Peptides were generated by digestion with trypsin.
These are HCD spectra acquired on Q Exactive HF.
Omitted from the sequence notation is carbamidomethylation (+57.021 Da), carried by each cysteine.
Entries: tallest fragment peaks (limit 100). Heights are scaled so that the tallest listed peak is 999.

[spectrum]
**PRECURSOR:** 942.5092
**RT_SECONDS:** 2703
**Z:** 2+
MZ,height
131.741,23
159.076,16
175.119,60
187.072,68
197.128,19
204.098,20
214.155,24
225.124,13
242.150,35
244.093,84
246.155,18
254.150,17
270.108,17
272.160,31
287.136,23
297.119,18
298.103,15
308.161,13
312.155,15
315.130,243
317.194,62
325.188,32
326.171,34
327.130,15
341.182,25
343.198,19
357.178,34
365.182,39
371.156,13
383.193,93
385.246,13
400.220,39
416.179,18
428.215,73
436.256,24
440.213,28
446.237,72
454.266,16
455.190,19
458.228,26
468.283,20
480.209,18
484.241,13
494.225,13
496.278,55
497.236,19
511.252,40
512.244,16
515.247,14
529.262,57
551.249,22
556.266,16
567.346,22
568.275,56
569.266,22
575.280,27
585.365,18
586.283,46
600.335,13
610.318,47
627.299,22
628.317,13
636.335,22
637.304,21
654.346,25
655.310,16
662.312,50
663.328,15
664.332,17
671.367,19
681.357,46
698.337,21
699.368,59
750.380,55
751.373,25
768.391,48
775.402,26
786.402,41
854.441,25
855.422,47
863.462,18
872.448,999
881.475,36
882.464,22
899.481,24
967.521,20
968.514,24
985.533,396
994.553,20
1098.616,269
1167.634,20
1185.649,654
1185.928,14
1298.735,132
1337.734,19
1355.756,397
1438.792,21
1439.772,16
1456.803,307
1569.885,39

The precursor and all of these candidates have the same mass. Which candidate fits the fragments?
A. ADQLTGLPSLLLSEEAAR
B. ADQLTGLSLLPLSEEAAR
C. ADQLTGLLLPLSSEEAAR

ADQLTGLSLLPLSEEAAR, listed as B. b and y ions with a match: 19 for A, 24 for B and 18 for C.

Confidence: 0.99
Peaks accounted for:
159.076 → a2
175.119 → y1
187.072 → b2
214.155 → int. QL-28
242.150 → int. QL
244.093 → int. DQ
246.155 → y2
254.150 → int. LTG-18
272.160 → int. LTG
287.136 → a3
297.119 → b3-18
298.103 → b3-17
315.130 → b3
317.194 → y3
325.188 → int. QLT-18
343.198 → int. QLT
357.178 → int. DQL
385.246 → int. LTGL
400.220 → a4
428.215 → b4
446.237 → y4
458.228 → int. DQLT
511.252 → b5-18
529.262 → b5
556.266 → int. PLSEE
568.275 → b6-18
575.280 → y5
586.283 → b6
627.299 → int. PLSEEA
662.312 → y6
681.357 → b7-18
699.368 → b7
768.391 → b8-18
775.402 → y7
786.402 → b8
854.441 → y8-18
855.422 → y8-17
872.448 → y8
881.475 → b9-18
882.464 → b9-17
899.481 → b9
967.521 → y9-18
968.514 → y9-17
985.533 → y9
994.553 → b10-18
1098.616 → y10
1167.634 → y11-18
1185.649 → y11
1298.735 → y12
1337.734 → y13-18
1355.756 → y13
1438.792 → b14
1439.772 → y14-17
1456.803 → y14
1569.885 → y15